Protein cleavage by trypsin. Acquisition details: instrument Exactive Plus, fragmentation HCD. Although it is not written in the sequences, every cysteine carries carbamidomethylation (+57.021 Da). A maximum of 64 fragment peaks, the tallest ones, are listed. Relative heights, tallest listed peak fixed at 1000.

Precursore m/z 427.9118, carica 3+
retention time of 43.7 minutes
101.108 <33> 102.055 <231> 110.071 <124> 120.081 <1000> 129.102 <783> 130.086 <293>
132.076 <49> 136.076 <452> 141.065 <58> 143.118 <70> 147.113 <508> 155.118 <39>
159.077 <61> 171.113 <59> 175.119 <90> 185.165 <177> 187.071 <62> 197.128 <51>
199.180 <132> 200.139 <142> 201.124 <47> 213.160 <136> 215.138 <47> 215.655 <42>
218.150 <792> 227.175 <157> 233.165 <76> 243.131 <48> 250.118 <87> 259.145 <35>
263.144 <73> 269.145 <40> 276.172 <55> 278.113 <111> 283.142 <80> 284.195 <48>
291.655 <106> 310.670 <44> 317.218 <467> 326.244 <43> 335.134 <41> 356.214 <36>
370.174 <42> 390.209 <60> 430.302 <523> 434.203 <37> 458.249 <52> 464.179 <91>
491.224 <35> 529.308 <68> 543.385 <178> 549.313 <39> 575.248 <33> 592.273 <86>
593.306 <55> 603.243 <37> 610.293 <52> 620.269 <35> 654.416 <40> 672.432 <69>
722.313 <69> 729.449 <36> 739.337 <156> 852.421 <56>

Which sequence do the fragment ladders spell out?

The 3+ precursor at m/z 427.9118 corresponds to a neutral mass of 1280.714 Da.

y series, reading in from the C-terminus, initial value water plus a proton (19.018):
y1 147.113: +128.095 = K
y2 218.150: +71.037 = A
y3 317.218: +99.068 = V
y4 430.302: +113.084 = L/I
y5 543.385: +113.083 = L/I
y6 672.432: +129.047 = E
y7 729.449: +57.017 = G
The last y ion falls 552.27 short of MH+, which corresponds to an unresolved gap

b ions, from the N-terminus, starting at a proton (1.007):
b2 276.172: +275.165 = a gap (could be F + K, in either order)
b3 390.209: +114.037 = N
b5 610.293: +220.084 = a gap (could be G + Y, in either order)
b6 739.337: +129.044 = E
b7 852.421: +113.084 = L/I

The complement of y 729.449 lies 163.07 from b 390.209: Y

That gives [gap 275.165]NYGELLVAK; these steps do not settle the rest. L = Leu or Ile.

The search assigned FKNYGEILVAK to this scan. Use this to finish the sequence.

275.165: FK, 275.163 by calculation
Peptide mass: 1280.713 Da (calculated).

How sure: high, 99%
Assignments: 120.081 [Imm-F]; 218.150 [y2+]; 129.102 [y1-H2O+]; 430.302 [y4+]; 147.113 [y1+]; 317.218 [y3+]; 136.076 [Imm-Y]; 130.086 [y1-NH3+]; 102.055 [Imm-E]; 543.385 [y5+]; 185.165 [int. LV-CO]; 227.175 [int. IL]; 739.337 [b6+]; 200.139 [y2-H2O+]; 213.160 [int. LV]; 199.180 [int. IL-CO]; 278.113 [int. NY]; 464.179 [int. NYGE]; 250.118 [int. NY-CO]; 143.118 [int. VA-CO]; 672.432 [y6+]; 722.313 [b6-NH3+]; 187.071 [int. GE]; 159.077 [int. GE-CO]; 390.209 [b3+]; 171.113 [int. VA]; 852.421 [b7+]; 276.172 [b2+]; 610.293 [b5+]; 243.131 [int. EI]; 284.195 [int. LVA]; 215.138 [int. EI-CO]; 201.124 [y2-NH3+]; 326.244 [int. ILV]; 215.655 [y4++]; 370.174 [b6++]; 335.134 [int. NYG]; 654.416 [y6-H2O+]; 729.449 [y7+]; 259.145 [b2-NH3+]; 101.108 [Imm-K]